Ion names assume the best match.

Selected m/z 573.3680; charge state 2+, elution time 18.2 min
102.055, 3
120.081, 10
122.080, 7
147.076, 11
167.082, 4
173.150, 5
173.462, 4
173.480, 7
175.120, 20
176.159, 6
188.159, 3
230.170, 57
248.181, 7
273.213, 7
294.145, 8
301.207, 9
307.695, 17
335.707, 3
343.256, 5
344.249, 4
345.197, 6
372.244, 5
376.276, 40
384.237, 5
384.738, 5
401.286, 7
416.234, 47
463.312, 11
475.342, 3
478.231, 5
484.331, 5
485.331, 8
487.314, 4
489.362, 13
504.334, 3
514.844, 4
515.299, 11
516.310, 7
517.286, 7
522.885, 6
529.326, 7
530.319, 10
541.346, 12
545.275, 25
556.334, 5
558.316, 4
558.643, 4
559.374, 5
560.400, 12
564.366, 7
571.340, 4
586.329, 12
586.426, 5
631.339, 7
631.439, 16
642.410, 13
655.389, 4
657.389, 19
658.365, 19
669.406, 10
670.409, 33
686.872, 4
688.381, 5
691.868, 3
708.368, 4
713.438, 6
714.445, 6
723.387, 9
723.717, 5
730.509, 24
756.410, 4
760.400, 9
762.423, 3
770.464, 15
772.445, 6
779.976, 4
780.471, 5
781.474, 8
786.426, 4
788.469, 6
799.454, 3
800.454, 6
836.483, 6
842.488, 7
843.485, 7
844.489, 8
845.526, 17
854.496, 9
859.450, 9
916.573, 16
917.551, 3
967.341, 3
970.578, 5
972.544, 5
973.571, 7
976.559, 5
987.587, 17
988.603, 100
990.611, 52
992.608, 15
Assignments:
mz,ion
230.170,tag ion
273.213,a(1)
301.207,b(1)
376.276,y(1)
416.234,b(2)
487.314,a(3)
489.362,y(2)
515.299,b(3)
560.400,y(3)
564.366,precursor-H2O²⁺
586.329,b(4)
631.439,y(4)
657.389,b(5)
730.509,y(5)
770.464,b(6)
845.526,y(6)
Leading candidate: [TMT6plex]-ADVAALK[TMT6plex] - secure
Calculated monoisotopic mass: 1144.7222 Da
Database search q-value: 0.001
Stretches of unproven order: none

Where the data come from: Organism: Chlamydomonas reinhardtii. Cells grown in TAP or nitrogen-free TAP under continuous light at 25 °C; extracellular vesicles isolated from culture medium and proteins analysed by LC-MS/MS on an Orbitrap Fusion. Experimental condition: material: extracellular vesicles from culture medium. Digested with trypsin. The peptide ions were fragmented by HCD; the mass spectrometer was Orbitrap Fusion.